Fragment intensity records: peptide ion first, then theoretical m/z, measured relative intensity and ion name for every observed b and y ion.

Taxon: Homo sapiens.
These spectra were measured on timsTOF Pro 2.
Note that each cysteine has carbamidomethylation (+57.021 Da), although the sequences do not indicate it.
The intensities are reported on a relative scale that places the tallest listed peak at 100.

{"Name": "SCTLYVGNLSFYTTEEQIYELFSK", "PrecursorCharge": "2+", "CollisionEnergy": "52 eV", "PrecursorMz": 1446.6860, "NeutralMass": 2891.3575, "msms": [[381.213,50,"y(3)"],[494.297,48,"y(4)"],[623.340,23,"y(5)"],[724.333,100,"b(6)"],[781.355,67,"b(7)"],[1008.482,52,"b(9)"],[1027.546,48,"y(8)"],[1405.646,23,"b(12)"]]}

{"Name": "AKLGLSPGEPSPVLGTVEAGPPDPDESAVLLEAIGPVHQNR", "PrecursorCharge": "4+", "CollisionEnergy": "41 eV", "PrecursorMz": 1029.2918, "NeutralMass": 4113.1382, "msms": [[417.220,22,"y(3)"],[483.329,16,"b(5)"],[560.797,41,"y(10)^2"],[570.361,32,"b(6)"],[702.398,8,"b(15)^2"],[758.933,17,"y(14)^2"],[802.449,19,"y(15)^2"],[802.456,19,"b(17)^2"],[807.422,22,"y(7)"],[853.478,27,"b(9)"],[866.971,34,"y(16)^2"],[866.978,33,"b(18)^2"],[902.496,35,"b(19)^2"],[931.007,30,"b(20)^2"],[973.010,48,"y(18)^2"],[979.533,9,"b(21)^2"],[1030.524,16,"y(19)^2"],[1127.577,100,"y(21)^2"],[1156.088,19,"y(22)^2"],[1191.606,21,"y(23)^2"],[1191.613,17,"b(25)^2"],[1256.127,16,"y(24)^2"],[1256.134,20,"b(26)^2"],[1305.661,19,"y(25)^2"],[1335.169,38,"b(28)^2"],[1346.754,16,"y(12)"],[1346.768,34,"b(14)"],[1384.696,8,"y(27)^2"]]}

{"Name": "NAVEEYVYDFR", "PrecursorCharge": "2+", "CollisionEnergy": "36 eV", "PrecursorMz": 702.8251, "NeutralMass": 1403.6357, "msms": [[285.156,90,"b(3)"],[414.198,76,"b(4)"],[437.214,76,"y(3)"],[543.241,74,"b(5)"],[600.278,100,"y(4)"],[699.346,17,"y(5)"],[706.304,74,"b(6)"],[862.409,91,"y(6)"],[991.452,17,"y(7)"],[1120.495,22,"y(8)"],[1219.563,74,"y(9)"]]}

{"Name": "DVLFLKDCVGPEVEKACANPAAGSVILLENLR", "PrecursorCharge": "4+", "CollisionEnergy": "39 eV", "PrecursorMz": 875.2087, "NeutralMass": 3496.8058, "msms": [[328.187,25,"b(3)"],[402.246,85,"y(3)"],[435.774,52,"y(7)^2"],[475.255,43,"b(4)"],[496.250,67,"b(8)^2"],[531.289,60,"y(4)"],[588.339,37,"b(5)"],[644.373,94,"y(5)"],[687.342,39,"b(12)^2"],[736.876,34,"b(13)^2"],[757.457,97,"y(6)"],[870.541,100,"y(7)"],[969.609,74,"y(8)"],[980.979,25,"b(17)^2"],[1056.641,35,"y(9)"],[1073.519,96,"b(19)^2"],[1090.560,55,"b(9)"],[1113.663,55,"y(10)"],[1122.045,71,"b(20)^2"],[1147.582,25,"b(10)"],[1157.564,25,"b(21)^2"],[1184.700,40,"y(11)"],[1221.593,12,"b(23)^2"],[1314.643,29,"b(25)^2"],[1371.186,12,"b(26)^2"],[1373.677,43,"b(12)"]]}

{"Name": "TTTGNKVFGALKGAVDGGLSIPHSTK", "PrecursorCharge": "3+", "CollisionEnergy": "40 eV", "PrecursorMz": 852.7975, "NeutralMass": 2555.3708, "msms": [[248.160,57,"y(2)"],[335.193,47,"y(3)"],[472.251,10,"y(4)"],[489.256,23,"b(10)^2"],[498.777,37,"y(10)^2"],[556.291,42,"y(11)^2"],[569.304,98,"y(5)"],[603.310,50,"b(6)"],[638.356,59,"b(13)^2"],[669.854,34,"y(14)^2"],[673.875,100,"b(14)^2"],[682.388,54,"y(6)"],[702.378,38,"b(7)"],[723.409,24,"b(15)^2"],[733.902,79,"y(15)^2"],[769.420,75,"y(7)"],[780.923,48,"b(16)^2"],[825.962,21,"y(17)^2"],[849.446,30,"b(8)"],[854.473,59,"y(18)^2"],[894.486,43,"b(19)^2"],[928.007,74,"y(19)^2"],[938.002,75,"b(20)^2"],[939.526,64,"y(9)"],[977.505,10,"b(10)"],[977.541,11,"y(20)^2"],[994.544,52,"b(21)^2"],[996.547,11,"y(10)"],[1041.589,33,"y(21)^2"],[1043.071,29,"b(22)^2"],[1090.589,12,"b(11)"],[1111.574,24,"y(11)"],[1111.600,49,"b(23)^2"],[1127.121,22,"y(23)^2"],[1177.645,24,"y(24)^2"],[1210.643,24,"y(12)"],[1218.684,13,"b(12)"],[1281.680,25,"y(13)"],[1338.701,34,"y(14)"],[1466.796,12,"y(15)"]]}

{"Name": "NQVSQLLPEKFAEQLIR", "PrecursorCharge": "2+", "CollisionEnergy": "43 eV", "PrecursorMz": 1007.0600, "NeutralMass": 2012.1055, "msms": [[243.109,76,"b(2)"],[342.177,37,"b(3)"],[529.346,100,"y(4)"],[658.388,17,"y(5)"],[670.352,86,"b(6)"],[729.425,81,"y(6)"],[783.436,19,"b(7)"],[876.494,92,"y(7)"],[880.489,64,"b(8)"],[1009.531,37,"b(9)"],[1133.631,37,"y(9)"],[1230.684,95,"y(10)"],[1343.768,17,"y(11)"],[1456.852,19,"y(12)"],[1484.774,44,"b(13)"],[1671.943,36,"y(14)"]]}

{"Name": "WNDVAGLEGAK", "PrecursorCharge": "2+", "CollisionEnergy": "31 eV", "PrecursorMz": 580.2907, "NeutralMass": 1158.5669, "msms": [[275.171,99,"y(3)"],[301.130,34,"b(2)"],[404.214,55,"y(4)"],[416.156,100,"b(3)"],[515.225,61,"b(4)"],[517.298,14,"y(5)"],[574.320,83,"y(6)"],[643.283,11,"b(6)"],[645.357,61,"y(7)"],[744.425,29,"y(8)"],[756.367,75,"b(7)"],[859.452,30,"y(9)"],[973.495,11,"y(10)"]]}

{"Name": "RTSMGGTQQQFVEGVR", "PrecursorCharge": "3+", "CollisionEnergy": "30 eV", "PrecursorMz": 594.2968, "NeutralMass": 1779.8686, "msms": [[331.209,100,"y(3)"],[460.251,69,"y(4)"],[474.222,69,"b(9)^2"],[476.229,74,"b(4)"],[533.250,73,"b(5)"],[538.251,92,"b(10)^2"],[559.320,78,"y(5)"],[590.271,38,"b(6)"],[653.331,14,"y(12)^2"],[691.319,32,"b(7)"],[706.388,55,"y(6)"],[819.378,90,"b(8)"],[834.447,58,"y(7)"],[1075.495,29,"b(10)"],[1222.563,92,"b(11)"]]}

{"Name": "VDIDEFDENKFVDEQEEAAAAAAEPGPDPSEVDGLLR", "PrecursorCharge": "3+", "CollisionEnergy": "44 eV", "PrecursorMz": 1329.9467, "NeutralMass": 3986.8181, "msms": [[288.203,18,"y(2)"],[458.309,8,"y(4)"],[573.336,8,"y(5)"],[676.346,79,"y(13)^2"],[740.868,22,"y(14)^2"],[963.394,16,"b(8)"],[985.531,34,"y(9)"],[1041.445,26,"b(17)^2"],[1112.482,10,"b(19)^2"],[1148.000,22,"b(20)^2"],[1183.519,10,"b(21)^2"],[1219.037,45,"b(22)^2"],[1254.556,45,"b(23)^2"],[1254.632,8,"y(12)"],[1319.077,100,"b(24)^2"],[1351.685,29,"y(13)"],[1352.600,48,"b(11)"],[1396.115,20,"b(26)^2"],[1451.669,8,"b(12)"],[1480.728,45,"y(14)"],[1551.765,23,"y(15)"],[1566.696,59,"b(13)"],[1622.802,34,"y(16)"]]}

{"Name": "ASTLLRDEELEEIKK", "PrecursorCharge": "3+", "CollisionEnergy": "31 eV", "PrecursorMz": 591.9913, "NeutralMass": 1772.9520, "msms": [[260.124,91,"b(3)"],[275.208,57,"y(2)"],[380.234,63,"y(6)^2"],[388.292,48,"y(3)"],[517.334,49,"y(4)"],[642.393,13,"b(6)"],[644.841,61,"y(10)^2"],[646.377,28,"y(5)"],[701.383,79,"y(11)^2"],[757.925,76,"y(12)^2"],[759.461,100,"y(6)"],[808.449,73,"y(13)^2"],[814.430,15,"b(14)^2"],[851.965,85,"y(14)^2"],[888.504,31,"y(7)"],[1015.505,67,"b(9)"],[1128.589,68,"b(10)"],[1132.573,15,"y(9)"]]}

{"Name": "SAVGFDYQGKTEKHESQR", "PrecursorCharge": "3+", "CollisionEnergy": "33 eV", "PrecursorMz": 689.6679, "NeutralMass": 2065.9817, "msms": [[258.145,8,"b(3)"],[315.166,33,"b(4)"],[328.659,47,"y(5)^2"],[390.210,23,"y(3)"],[462.235,6,"b(5)"],[507.752,26,"y(8)^2"],[519.252,42,"y(4)"],[600.310,18,"y(10)^2"],[656.311,52,"y(5)"],[664.339,44,"y(11)^2"],[745.871,40,"y(12)^2"],[774.876,23,"b(14)^2"],[784.406,27,"y(6)"],[803.384,38,"y(13)^2"],[876.919,38,"y(14)^2"],[905.429,100,"y(15)^2"],[913.449,34,"y(7)"],[954.964,14,"y(16)^2"],[990.482,49,"y(17)^2"],[1014.496,34,"y(8)"],[1142.591,18,"y(9)"],[1154.548,8,"b(11)"],[1199.613,33,"y(10)"],[1411.685,7,"b(13)"]]}

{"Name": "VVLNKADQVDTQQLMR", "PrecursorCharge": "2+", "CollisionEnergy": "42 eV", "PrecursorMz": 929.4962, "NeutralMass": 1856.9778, "msms": [[199.144,100,"b(2)"],[306.159,27,"y(2)"],[419.243,44,"y(3)"],[426.271,62,"b(4)"],[547.302,33,"y(4)"],[554.366,14,"b(5)"],[625.403,64,"b(6)"],[675.361,26,"y(5)"],[740.430,31,"b(7)"],[776.408,43,"y(6)"],[868.489,40,"b(8)"],[891.435,50,"y(7)"],[990.504,43,"y(8)"],[1082.584,34,"b(10)"],[1118.562,66,"y(9)"],[1233.589,48,"y(10)"],[1304.626,45,"y(11)"],[1432.721,48,"y(12)"],[1439.749,59,"b(13)"],[1546.764,12,"y(13)"]]}

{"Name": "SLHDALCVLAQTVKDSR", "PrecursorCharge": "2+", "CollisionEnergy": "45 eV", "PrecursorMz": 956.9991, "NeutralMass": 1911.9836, "msms": [[262.151,33,"y(2)"],[338.182,27,"b(3)"],[377.178,68,"y(3)"],[453.209,68,"b(4)"],[505.273,32,"y(4)"],[524.246,100,"b(5)"],[604.341,28,"y(5)"],[637.330,8,"b(6)"],[705.389,16,"y(6)"],[797.361,8,"b(7)"],[833.448,22,"y(7)"],[896.429,24,"b(8)"],[904.485,9,"y(8)"],[1009.514,39,"b(9)"],[1017.569,31,"y(9)"],[1080.551,8,"b(10)"],[1116.637,7,"y(10)"],[1208.609,17,"b(11)"],[1276.668,38,"y(11)"],[1389.752,7,"y(12)"],[1460.789,48,"y(13)"],[1575.816,23,"y(14)"],[1651.847,31,"b(15)"]]}